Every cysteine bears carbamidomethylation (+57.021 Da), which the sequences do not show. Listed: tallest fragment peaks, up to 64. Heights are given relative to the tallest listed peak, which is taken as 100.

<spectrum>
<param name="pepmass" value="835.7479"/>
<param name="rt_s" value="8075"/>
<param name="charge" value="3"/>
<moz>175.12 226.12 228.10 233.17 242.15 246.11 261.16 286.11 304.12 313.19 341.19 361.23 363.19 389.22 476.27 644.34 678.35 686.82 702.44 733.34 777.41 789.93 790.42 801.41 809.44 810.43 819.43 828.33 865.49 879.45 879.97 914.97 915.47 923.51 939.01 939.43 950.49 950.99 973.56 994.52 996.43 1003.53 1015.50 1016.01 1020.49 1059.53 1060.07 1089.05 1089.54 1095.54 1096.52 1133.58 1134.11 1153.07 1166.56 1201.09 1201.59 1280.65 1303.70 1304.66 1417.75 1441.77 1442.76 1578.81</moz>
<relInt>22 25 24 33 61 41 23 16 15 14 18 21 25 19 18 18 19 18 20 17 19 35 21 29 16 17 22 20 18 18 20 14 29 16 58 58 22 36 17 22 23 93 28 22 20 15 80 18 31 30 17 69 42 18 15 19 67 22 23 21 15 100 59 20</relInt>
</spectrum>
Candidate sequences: not identified
Precursor neutral mass: 2504.222 Da

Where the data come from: The sample material stems from Homo sapiens. Recorded for this sample: strain: HK-2; material: cells. Peptides were generated by digestion with trypsin. The fragmentation method was HCD, and the measurements were made on Q Exactive.